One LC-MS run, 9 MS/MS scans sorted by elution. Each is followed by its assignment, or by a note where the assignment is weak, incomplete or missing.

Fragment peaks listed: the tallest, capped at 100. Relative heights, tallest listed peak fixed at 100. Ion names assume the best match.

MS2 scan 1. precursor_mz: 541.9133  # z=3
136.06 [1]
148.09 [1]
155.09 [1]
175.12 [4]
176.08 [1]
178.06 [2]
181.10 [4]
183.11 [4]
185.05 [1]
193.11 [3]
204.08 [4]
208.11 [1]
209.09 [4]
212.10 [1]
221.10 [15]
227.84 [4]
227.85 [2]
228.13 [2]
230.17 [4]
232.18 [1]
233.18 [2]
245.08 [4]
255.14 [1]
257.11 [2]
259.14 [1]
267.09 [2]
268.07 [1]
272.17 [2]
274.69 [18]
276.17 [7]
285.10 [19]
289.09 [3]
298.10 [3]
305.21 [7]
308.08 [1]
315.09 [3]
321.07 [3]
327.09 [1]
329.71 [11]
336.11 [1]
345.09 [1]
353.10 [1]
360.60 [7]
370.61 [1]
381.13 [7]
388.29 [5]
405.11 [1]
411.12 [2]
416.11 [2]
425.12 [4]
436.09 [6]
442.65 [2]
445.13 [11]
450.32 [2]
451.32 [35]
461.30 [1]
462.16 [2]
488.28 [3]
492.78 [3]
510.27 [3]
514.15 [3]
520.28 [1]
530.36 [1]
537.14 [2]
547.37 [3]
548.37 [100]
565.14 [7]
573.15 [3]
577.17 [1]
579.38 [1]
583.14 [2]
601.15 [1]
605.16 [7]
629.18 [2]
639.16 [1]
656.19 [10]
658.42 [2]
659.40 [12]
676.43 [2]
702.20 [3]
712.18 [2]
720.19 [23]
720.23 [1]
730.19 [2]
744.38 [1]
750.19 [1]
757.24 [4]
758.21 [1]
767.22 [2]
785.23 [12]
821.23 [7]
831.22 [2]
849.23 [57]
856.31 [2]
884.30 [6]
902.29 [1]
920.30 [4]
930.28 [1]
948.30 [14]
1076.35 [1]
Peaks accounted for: y1 451.32; y2 548.37; y2^2 274.69; y3 676.43; b2 285.10; b3 445.13; b4 605.16; b5 720.19; b5^2 360.60; b6 849.23; b6^2 425.12; b7 948.30; b8 1076.35; y2-18 530.36; y3-18 658.42; y3-17 659.40; b2-64 221.10; b2-18 267.09; b3-64 381.13; b5-64 656.19; b6-64 785.23; b6-18 831.22; b6-18^2 416.11; b7-64 884.30; b7-18 930.28; a2 257.11; a4 577.17; a6 821.23; a7 920.30; int VQ 228.13; int DE 245.08; int HC(cam) 298.10; int C(cam)C(cam) 321.07; int C(cam)DE 405.11; int C(cam)C(cam)D 436.09; int C(cam)C(cam)DE 565.14; int HC(cam)C(cam)D 573.15; intact tag 305.21
Proposed peptide: M(ox)HC(cam)C(cam)DEVQPK(tmtpro), 0.98

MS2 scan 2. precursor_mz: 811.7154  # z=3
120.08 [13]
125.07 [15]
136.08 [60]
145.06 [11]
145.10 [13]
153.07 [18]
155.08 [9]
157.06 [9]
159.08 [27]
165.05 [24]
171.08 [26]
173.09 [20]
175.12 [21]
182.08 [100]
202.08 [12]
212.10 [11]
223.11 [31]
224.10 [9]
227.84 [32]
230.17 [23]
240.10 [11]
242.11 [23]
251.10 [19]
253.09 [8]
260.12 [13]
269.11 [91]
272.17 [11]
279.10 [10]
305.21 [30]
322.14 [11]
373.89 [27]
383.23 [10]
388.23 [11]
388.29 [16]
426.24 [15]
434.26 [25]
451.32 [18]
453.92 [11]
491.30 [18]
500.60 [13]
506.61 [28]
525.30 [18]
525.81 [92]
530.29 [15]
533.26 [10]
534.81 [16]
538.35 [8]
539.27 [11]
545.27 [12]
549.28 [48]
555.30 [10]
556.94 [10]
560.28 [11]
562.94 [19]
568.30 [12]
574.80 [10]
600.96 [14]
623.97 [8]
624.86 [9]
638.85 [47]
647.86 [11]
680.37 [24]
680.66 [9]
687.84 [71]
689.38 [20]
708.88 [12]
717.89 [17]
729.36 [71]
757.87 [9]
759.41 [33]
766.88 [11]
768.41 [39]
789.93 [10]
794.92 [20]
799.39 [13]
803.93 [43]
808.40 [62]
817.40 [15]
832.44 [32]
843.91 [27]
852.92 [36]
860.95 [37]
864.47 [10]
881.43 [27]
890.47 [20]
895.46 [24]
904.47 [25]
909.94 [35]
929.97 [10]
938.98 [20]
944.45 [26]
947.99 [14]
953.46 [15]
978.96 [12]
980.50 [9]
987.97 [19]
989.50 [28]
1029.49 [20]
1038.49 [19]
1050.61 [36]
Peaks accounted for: y1 182.08; y2 269.11; b1 434.26; b2 549.28; b3^2 491.30; b4^2 574.80; b6^2 687.84; b8^2 766.88; b9^2 817.40; b10^2 852.92; b11^2 881.43; b12^2 909.94; b13^2 953.46; y2-18 251.10; y3-18 322.14; b4-98 1050.61; b4-98^2 525.81; b6-98^2 638.85; b7-98^2 689.38; b7-18^2 729.36; b8-98^2 717.89; b8-18^2 757.87; b9-98^2 768.41; b9-18^2 808.40; b10-98^2 803.93; b10-18^2 843.91; b11-98^2 832.44; b12-98^2 860.95; b13-98^2 904.47; b13-18^2 944.45; b14-98^2 947.99; b14-18^2 987.97; b15-18^2 1038.49; int GS 145.06; int TA-28 145.10; int TA-18 155.08; int TG 159.08; int TA 173.09; int GGS 202.08; int TGT-18 242.11; int TGT 260.12; immonium Y 136.08; intact tag 305.21
Proposed peptide: (tmtpro)-EDK(tmtpro)S(ph)PETGTAGGSSTASY, 0.99

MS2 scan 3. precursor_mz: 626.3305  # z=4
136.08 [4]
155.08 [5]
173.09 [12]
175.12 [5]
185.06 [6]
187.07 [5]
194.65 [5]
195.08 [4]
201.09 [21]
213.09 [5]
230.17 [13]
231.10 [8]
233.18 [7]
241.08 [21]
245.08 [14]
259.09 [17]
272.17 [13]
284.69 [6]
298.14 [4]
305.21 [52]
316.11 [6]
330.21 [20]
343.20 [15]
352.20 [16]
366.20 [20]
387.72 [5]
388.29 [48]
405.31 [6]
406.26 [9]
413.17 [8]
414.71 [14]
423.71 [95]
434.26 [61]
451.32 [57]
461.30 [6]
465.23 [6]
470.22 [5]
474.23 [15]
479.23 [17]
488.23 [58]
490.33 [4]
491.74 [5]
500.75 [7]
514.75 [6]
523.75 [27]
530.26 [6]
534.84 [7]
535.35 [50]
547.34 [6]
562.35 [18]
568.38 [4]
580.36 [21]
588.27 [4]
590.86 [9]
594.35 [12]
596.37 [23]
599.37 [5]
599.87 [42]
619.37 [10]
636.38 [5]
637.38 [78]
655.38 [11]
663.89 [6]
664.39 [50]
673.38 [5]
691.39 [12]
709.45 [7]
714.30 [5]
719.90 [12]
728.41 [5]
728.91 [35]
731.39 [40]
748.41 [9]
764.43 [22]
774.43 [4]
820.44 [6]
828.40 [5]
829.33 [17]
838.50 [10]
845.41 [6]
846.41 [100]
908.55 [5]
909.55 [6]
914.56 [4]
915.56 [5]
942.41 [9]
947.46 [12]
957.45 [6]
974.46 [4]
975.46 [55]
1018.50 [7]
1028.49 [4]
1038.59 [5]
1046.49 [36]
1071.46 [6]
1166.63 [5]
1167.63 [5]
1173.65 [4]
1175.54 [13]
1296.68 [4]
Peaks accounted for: y1 451.32; y2 580.36; y3 637.38; y4^2 535.35; y5^2 599.87; y6^2 664.39; y7^2 728.91; y8^2 764.43; b1 434.26; b2 547.34; b4 731.39; b5 846.41; b6 975.46; b7 1046.49; b8 1175.54; y2-18 562.35; y3-18 619.37; y5-18^2 590.86; y6-18^2 655.38; y7-18^2 719.90; y9-17^2 820.44; b5-18 828.40; b6-18 957.45; b7-18 1028.49; a1 406.26; a6 947.46; a7 1018.50; int EA-28 173.09; int S(-h2o)D 185.06; int GE 187.07; int EA 201.09; int EE-28 231.10; int EE-18 241.08; int DE 245.08; int EE 259.09; int IS(-h2o)D 298.14; int DEA 316.11; int IS(-h2o)DD 413.17; int K(tmtpro)G 490.33; int EEK(tmtpro)-18 673.38; int EEK(tmtpro) 691.39; int EEK(tmtpro)G 748.41; intact tag 305.21
Proposed peptide: (tmtpro)-EIS(-h2o)DDEAEEEK(tmtpro)GEK(tmtpro), 0.80; (tmtpro)-EISD(-h2o)DEAEEEK(tmtpro)GEK(tmtpro), 0.05

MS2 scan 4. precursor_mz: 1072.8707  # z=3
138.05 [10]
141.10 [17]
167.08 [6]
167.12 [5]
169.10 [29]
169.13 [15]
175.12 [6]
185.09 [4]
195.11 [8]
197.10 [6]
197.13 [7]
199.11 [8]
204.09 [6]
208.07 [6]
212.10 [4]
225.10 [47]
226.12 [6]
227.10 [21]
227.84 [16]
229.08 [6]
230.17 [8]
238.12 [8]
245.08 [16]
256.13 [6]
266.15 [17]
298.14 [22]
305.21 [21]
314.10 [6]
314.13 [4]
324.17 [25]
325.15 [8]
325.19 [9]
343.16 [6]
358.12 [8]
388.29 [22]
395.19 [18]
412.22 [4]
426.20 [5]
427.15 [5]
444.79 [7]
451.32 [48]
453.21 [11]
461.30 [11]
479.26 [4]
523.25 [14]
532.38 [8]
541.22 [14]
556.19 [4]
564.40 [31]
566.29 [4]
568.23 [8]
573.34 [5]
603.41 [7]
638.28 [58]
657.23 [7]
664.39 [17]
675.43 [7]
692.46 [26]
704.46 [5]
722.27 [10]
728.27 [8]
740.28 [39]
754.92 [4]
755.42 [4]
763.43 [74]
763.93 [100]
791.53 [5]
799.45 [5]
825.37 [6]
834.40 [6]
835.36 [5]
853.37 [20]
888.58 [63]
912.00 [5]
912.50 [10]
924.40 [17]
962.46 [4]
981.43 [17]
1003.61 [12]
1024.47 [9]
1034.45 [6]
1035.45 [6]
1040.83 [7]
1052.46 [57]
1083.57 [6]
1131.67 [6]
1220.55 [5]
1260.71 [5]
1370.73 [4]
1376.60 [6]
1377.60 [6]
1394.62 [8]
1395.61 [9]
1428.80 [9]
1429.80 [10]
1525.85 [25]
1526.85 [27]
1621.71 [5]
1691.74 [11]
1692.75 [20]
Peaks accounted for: y1 451.32; y2 564.40; y3 692.46; y4 791.53; y5 888.58; y5^2 444.79; y6 1003.61; y7 1131.67; y8 1260.71; y10 1428.80; y11 1525.85; y11^2 763.43; y14^2 912.00; b2 225.10; b3 324.17; b4 453.21; b5 568.23; b7 740.28; b8 853.37; b9 924.40; b10 981.43; b11 1052.46; b13 1220.55; b15 1394.62; b18 1691.74; y3-17 675.43; y11-17^2 754.92; b7-18 722.27; b8-18 835.36; b11-18 1034.45; b15-18 1376.60; a2 197.10; a8 825.37; a11 1024.47; int AP-28 141.10; int SP-18 167.08; int PP-28 167.12; int AP 169.10; int PV-28 169.13; int SP 185.09; int PP 195.11; int PV 197.13; int PE-28 199.11; int GAP 226.12; int PE 227.10; int PAS-18 238.12; int ED 245.08; int PAS 256.13; int APP 266.15; int PEA 298.14; int SPE 314.13; int PVQ 325.19; int PASS 343.16; int PEAP 395.19; int PAEQ 426.20; int PPAEQ 523.25; int PAEQD 541.22; int PPAEQD 638.28; intact tag 305.21; y11-17^2 M+1 755.42; y11^2 M+1 763.93; b11-18 M+1 1035.45; b15-18 M+1 1377.60; b15 M+1 1395.61; y10 M+1 1429.80; y11 M+1 1526.85; b18 M+1 1692.75
Proposed peptide: SHVEDGDIAGAPASSPEAPPAEQDPVQLK(tmtpro), 0.99

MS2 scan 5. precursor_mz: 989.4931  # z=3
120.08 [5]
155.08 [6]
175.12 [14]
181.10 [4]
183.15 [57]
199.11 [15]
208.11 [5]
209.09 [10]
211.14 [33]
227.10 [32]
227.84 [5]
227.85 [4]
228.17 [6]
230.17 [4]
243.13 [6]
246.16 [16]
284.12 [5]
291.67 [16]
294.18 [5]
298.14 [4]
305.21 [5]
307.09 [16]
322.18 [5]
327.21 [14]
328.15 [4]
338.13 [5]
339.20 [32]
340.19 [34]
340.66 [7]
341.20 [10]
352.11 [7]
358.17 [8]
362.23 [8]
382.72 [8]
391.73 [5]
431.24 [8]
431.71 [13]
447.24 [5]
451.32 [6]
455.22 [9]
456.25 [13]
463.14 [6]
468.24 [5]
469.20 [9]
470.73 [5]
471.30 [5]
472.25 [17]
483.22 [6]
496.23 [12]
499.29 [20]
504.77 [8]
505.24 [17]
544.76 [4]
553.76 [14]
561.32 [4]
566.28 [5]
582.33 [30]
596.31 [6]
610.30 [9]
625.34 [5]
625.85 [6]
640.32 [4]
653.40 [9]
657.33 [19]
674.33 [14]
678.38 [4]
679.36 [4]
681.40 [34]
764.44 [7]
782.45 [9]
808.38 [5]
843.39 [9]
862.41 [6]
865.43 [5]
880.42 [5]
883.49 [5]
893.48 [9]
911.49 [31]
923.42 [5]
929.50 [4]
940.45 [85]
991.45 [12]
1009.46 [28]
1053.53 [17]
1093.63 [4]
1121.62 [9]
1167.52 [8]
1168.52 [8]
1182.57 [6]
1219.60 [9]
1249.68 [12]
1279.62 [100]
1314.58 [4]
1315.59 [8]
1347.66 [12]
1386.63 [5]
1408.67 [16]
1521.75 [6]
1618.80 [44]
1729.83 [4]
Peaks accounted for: y1 175.12; y2 246.16; y4 472.25; y6 657.33; y8 843.39; y9 940.45; y9^2 470.73; y10 1053.53; y11 1182.57; y12 1279.62; y12^2 640.32; y13 1408.67; y14 1521.75; y15 1618.80; b1 362.23; b2 499.29; b3^2 340.66; b5 880.42; b6 1009.46; b6^2 505.24; b7^2 553.76; b8 1219.60; b8^2 610.30; b9 1347.66; b9^2 674.33; y3-17 358.17; y4-17 455.22; y9-17 923.42; y16-17 1729.83; b3-98 582.33; b3-98^2 291.67; b4-98 681.40; b4-98^2 341.20; b5-98 782.45; b5-18 862.41; b5-98^2 391.73; b5-18^2 431.71; b6-98 911.49; b6-18 991.45; b6-98^2 456.25; b6-18^2 496.23; b7-98^2 504.77; b7-18^2 544.76; b8-98 1121.62; b8-98^2 561.32; b9-98 1249.68; b9-98^2 625.34; a2 471.30; int PG 155.08; int PI-28 183.15; int EP-28 199.11; int EP-18 209.09; int PI 211.14; int EP 227.10; int LE 243.13; int PGE 284.12; int PEA 298.14; int EPI-18 322.18; int TEP 328.15; int PIQ 339.20; int EPI 340.19; int EPIQ 468.24; int PGEGQ 469.20; int PLEPE 566.28; int PIQPLE 678.38; int PLEPEL 679.36; intact tag 305.21; b9-98^2 M+1 625.85
Proposed peptide: (tmtpro)-GHT(ph)VTEPIQPLEPELPGEGQPEAR at M+1, 0.99

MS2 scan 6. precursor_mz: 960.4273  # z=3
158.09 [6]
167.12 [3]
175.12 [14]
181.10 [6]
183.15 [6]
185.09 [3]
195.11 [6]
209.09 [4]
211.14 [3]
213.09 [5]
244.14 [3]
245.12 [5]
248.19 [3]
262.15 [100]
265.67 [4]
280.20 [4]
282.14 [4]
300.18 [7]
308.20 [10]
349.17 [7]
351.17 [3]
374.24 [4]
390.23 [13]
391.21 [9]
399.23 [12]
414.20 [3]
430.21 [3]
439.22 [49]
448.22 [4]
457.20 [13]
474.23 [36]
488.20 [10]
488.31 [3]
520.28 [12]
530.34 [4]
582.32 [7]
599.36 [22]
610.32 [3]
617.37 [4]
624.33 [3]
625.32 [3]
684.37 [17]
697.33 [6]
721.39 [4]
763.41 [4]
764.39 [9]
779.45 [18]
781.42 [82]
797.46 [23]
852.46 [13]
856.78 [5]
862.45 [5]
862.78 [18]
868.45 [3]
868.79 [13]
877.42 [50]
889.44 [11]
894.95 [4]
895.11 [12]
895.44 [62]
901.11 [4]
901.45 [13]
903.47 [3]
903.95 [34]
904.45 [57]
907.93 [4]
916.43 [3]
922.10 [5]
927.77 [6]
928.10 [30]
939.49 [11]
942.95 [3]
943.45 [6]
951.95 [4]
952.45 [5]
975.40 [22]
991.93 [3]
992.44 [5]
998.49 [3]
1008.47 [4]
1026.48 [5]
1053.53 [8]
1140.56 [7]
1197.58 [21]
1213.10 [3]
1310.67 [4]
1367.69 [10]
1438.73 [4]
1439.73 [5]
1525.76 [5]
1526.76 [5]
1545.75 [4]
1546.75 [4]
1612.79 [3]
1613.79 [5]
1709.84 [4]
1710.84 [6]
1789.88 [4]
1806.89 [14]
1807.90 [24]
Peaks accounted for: y1 175.12; y2 262.15; y4 474.23; y6 684.37; y7 781.42; y7^2 391.21; y8 852.46; y9 939.49; y10 1053.53; y11 1140.56; y12 1197.58; y13 1310.67; y14 1367.69; y15 1438.73; y16 1525.76; y17 1612.79; y18 1709.84; y19 1806.89; y19^2 903.95; y1-17 158.09; y2-18 244.14; y2-17 245.12; y4-17 457.20; y7-18 763.41; y7-17 764.39; y19-17 1789.88; y19-18^2 894.95; y19-17^2 895.44; b2-98 530.34; b2-98^2 265.67; b3-98 697.33; b3-98^2 349.17; b5-98 975.40; b5-98^2 488.20; p-98^3 927.77; int PP-28 167.12; int PI-28 183.15; int PS 185.09; int PP 195.11; int PI 211.14; int PD 213.09; int PPS 282.14; int PPI 308.20; int PPIPD 520.28; y19^2 M+1 904.45; y15 M+1 1439.73; y16 M+1 1526.76; y17 M+1 1613.79; y18 M+1 1710.84; y19 M+1 1807.90
Proposed peptide: (tmtpro)-S(ph)RS(ph)PT(ph)PPSSAGLGSNSAPPIPDSR, 0.99

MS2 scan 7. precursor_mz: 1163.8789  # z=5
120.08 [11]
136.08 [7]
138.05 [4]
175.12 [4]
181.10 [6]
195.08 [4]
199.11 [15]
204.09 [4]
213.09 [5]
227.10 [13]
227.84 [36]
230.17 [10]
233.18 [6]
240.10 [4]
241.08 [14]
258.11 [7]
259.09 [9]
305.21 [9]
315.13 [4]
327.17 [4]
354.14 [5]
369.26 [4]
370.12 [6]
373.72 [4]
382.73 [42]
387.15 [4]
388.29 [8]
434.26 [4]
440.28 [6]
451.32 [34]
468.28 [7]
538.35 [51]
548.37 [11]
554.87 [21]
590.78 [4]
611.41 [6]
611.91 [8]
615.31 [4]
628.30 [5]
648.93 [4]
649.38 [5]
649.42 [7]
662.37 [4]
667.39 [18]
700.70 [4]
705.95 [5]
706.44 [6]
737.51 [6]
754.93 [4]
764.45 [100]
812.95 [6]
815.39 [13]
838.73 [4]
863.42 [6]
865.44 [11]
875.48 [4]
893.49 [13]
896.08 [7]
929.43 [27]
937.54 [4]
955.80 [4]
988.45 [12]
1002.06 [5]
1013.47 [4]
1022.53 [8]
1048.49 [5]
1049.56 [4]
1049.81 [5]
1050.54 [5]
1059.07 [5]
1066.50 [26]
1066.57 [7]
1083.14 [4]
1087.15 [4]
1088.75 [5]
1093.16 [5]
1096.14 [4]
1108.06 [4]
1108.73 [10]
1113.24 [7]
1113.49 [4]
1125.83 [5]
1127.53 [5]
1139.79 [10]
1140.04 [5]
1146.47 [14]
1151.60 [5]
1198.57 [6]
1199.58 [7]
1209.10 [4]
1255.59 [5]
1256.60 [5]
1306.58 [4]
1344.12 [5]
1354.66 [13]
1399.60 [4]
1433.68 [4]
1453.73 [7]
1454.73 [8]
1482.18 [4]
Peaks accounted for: none
Proposed peptide: unidentified

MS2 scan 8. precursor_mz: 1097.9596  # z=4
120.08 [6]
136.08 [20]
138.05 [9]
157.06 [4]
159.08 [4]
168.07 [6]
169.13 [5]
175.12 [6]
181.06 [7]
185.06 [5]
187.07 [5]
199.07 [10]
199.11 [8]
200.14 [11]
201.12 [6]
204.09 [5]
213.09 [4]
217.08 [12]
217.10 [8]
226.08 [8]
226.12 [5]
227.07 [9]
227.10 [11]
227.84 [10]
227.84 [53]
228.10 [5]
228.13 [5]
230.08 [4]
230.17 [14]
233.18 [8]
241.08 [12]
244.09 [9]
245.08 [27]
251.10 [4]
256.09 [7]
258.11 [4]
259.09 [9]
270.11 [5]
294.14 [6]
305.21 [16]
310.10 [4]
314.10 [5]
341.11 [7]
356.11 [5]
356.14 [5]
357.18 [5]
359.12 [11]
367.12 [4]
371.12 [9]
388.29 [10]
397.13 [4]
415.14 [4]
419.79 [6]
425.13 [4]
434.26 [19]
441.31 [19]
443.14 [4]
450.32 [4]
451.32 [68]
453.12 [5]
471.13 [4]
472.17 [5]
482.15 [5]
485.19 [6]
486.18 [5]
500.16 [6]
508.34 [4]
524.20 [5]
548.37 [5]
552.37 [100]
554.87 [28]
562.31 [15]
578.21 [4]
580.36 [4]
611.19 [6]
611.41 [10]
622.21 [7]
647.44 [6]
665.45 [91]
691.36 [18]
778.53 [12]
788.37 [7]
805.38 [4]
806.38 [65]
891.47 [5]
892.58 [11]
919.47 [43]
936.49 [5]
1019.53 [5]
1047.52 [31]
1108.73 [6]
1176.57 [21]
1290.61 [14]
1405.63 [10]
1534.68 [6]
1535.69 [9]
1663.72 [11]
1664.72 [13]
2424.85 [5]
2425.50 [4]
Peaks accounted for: y1 451.32; y2 552.37; y3 665.45; y4 778.53; y5 892.58; b1 434.26; b2 562.31; b3 691.36; b4 806.38; b5 919.47; b6 1047.52; b7 1176.57; b8 1290.61; b9 1405.63; b10 1534.68; b11 1663.72; y3-18 647.44; b4-18 788.37; a5 891.47; a6 1019.53; int SA 159.08; int EG 187.07; int TD-18 199.07; int NI-28 200.14; int TD 217.08; int EN-18 226.08; int ED-18 227.07; int NI 228.13; int ND 230.08; int EE-18 241.08; int EN 244.09; int ED 245.08; int YS 251.10; int QE 258.11; int EE 259.09; int END-18 341.11; int DLQ 357.18; int END 359.12; immonium Y 136.08; intact tag 305.21; b10 M+1 1535.69; b11 M+1 1664.72
Proposed peptide: (tmtpro)-EQEDLQENDEEGS(ph)EDEAS(ph)ETDYSSADENILTK(tmtpro) at M+1, 0.15; (tmtpro)-EQEDLQENDEEGSEDEASETDYS(ph)S(ph)ADENILTK(tmtpro) at M+1, 0.10; (tmtpro)-EQEDLQENDEEGSEDEAS(ph)ETDYS(ph)SADENILTK(tmtpro) at M+1, 0.10; (tmtpro)-EQEDLQENDEEGS(ph)EDEASETDYS(ph)SADENILTK(tmtpro) at M+1, 0.10

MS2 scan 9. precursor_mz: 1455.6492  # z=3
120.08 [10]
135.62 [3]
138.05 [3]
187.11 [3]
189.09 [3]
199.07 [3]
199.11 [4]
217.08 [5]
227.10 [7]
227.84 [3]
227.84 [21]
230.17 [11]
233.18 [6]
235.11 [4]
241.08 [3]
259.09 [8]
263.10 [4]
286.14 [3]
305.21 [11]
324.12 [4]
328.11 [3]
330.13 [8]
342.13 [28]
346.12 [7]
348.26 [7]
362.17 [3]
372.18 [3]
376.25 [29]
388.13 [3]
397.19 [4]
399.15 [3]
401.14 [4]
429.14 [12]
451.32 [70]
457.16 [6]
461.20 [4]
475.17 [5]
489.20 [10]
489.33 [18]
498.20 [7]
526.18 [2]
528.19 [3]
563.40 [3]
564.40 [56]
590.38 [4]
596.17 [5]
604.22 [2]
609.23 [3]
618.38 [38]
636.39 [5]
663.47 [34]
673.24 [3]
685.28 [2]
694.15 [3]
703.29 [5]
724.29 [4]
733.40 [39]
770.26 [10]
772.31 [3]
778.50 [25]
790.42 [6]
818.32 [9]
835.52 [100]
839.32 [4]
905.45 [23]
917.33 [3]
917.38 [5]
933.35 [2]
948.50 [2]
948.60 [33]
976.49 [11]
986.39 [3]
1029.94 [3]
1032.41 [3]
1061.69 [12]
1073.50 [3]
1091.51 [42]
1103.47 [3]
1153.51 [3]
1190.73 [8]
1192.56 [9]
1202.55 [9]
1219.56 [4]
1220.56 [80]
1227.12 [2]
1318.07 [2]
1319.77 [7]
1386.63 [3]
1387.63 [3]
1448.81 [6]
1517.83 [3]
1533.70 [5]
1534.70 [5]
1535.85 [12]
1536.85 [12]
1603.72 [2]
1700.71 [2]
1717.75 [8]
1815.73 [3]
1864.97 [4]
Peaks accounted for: y1 451.32; y2 564.40; y3 663.47; y4 778.50; y5 835.52; y6 948.60; y7 1061.69; y8 1190.73; y9 1319.77; y10 1448.81; b1 376.25; b2 489.33; b3 618.38; b4 733.40; b5 790.42; b6 905.45; b7 976.49; b8 1091.51; b9 1220.56; y11-98 1517.83; b8-18 1073.50; b9-18 1202.55; b11-98 1386.63; b12-98 1533.70; b14-18 1815.73; a1 348.26; a3 590.38; a7 948.50; a9 1192.56; int EP-28 199.11; int EP 227.10; int FS 235.11; int EE-18 241.08; int EE 259.09; int DF 263.10; int LGD 286.14; int DEP-18 324.12; int VDD 330.13; int DEP 342.13; int DFV 362.17; int EEL 372.18; int EEE 388.13; int DPED 457.16; int PEDF 489.20; int PEDFVD 703.29; immonium F 120.08; intact tag 305.21; b11-98 M+1 1387.63; b12-98 M+1 1534.70
Proposed peptide: (tmtpro)-ALEN(deam)GDADEPS(ph)FSDPEDFVDDVS(ph)EEELLGDVLK(tmtpro), 0.90

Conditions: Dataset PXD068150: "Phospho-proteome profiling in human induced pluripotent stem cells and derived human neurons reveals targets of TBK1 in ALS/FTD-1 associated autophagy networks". The sample is from Homo sapiens. Experimental condition: method: TMTpro 18-plex, Orbitrap HCD MS2. The digesting enzyme was trypsin. Frag. method: HCD.